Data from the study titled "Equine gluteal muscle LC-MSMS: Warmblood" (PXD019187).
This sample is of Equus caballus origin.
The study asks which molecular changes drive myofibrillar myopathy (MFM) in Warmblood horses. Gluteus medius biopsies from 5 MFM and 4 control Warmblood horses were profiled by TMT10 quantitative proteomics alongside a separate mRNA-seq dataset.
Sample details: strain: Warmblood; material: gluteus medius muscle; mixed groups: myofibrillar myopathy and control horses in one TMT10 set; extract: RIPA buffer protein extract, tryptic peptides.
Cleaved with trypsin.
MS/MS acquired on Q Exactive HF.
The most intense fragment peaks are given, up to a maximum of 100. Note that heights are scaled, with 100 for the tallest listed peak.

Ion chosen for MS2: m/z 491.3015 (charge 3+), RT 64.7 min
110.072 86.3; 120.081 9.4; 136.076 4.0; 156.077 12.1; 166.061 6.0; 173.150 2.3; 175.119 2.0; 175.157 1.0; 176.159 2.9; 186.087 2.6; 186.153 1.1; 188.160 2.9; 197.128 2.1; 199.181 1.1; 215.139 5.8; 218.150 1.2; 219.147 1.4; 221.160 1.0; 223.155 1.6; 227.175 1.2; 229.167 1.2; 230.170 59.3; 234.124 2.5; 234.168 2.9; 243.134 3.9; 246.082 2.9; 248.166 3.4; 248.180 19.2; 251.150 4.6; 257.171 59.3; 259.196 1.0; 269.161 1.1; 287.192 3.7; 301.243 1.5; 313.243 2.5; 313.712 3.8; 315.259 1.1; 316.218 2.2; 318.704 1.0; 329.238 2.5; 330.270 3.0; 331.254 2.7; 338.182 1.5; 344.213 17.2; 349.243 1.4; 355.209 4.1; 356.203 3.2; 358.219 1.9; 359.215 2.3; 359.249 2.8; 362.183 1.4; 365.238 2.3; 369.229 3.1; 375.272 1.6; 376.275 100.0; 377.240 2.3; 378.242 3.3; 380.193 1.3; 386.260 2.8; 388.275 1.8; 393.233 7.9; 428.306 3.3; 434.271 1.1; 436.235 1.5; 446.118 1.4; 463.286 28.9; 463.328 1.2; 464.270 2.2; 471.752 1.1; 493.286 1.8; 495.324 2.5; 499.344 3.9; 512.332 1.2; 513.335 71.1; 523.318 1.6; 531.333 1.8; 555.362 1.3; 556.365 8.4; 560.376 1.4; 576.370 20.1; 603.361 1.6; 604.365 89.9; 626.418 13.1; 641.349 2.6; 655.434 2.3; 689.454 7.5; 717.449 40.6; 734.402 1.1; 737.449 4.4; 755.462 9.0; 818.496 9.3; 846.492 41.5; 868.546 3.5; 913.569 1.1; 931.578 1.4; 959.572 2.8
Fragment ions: 376.275 is y1, 513.335 is y2, 257.171 is y2 2+, 626.418 is y3, 313.712 is y3 2+, 755.462 is y4, 868.546 is y5, 287.192 is b1, 344.213 is b2, 604.365 is b4, 717.449 is b5, 846.492 is b6, 959.572 is b7, 359.249 is y1-NH3, 495.324 is y2-H2O, 737.449 is y4-H2O, 369.229 is y4-H2O 2+, 259.196 is a1, 316.218 is a2, 463.286 is a3, 576.370 is a4, 689.454 is a5, 818.496 is a6, 931.578 is a7, 199.181 is int. LL-CO, 215.139 is int. LE-CO, 223.155 is int. IH-CO, 227.175 is int. LL, 243.134 is int. LE, 251.150 is int. IH, 362.183 is int. EIH-H2O, 380.193 is int. EIH, 110.072 is immonium H, 120.081 is immonium F, 230.170 is intact tag
Shortlist:
#1 [+229.1629]-GGFLLEIHK[+229.1629] (very high, 99%)
Formula: C64[13C]8H116N14[15N]2O16; Precursor mass error: -9.3 ppm; Explained intensity: 81%